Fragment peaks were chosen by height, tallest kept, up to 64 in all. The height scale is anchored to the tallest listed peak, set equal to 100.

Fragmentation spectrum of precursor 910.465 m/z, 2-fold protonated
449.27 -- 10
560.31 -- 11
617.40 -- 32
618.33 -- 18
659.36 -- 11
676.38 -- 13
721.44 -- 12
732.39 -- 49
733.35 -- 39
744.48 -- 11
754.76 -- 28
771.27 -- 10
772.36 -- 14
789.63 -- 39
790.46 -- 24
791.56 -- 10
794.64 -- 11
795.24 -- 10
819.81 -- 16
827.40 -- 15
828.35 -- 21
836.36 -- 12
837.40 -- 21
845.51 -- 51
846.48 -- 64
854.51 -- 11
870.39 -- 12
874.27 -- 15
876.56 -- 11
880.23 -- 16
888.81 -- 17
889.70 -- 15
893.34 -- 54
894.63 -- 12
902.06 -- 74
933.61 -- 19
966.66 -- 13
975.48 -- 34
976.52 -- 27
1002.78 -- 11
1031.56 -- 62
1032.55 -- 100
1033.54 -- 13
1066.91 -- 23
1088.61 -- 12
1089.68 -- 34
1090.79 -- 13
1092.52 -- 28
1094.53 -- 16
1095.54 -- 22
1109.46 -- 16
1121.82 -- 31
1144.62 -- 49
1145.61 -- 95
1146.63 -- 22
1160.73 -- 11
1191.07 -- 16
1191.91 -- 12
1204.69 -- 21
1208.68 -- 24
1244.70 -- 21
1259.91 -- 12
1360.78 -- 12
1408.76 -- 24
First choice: LGYDQVLWLDGVE(cam)QK (0.65)
Assignments: 617.40 -> y_5; 732.39 -> y_6; 845.51 -> y_7; 1031.56 -> y_8; 1144.62 -> y_9; 449.27 -> b_4; 676.38 -> b_6; 975.48 -> b_8; 1088.61 -> b_9; 659.36 -> b_6-NH3; 772.36 -> b_7-NH3; 560.31 -> y_4 or b_5-NH3

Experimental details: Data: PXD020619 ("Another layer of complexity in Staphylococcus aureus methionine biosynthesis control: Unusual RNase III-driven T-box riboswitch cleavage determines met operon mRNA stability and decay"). Sample origin: Staphylococcus aureus subsp. aureus str. Newman. The sample: strain: Newman; material: cells; medium: chemically defined medium without methionine; treatment: methionine addition after methionine deprivation; dose: 10 mM methionine; time: 240 min after methionine addition; method: Orbitrap Elite, label-free. Digestion: trypsin. Tandem mass spectra were obtained by CID. Fragments were measured at unit resolution, so match them within 0.5 m/z.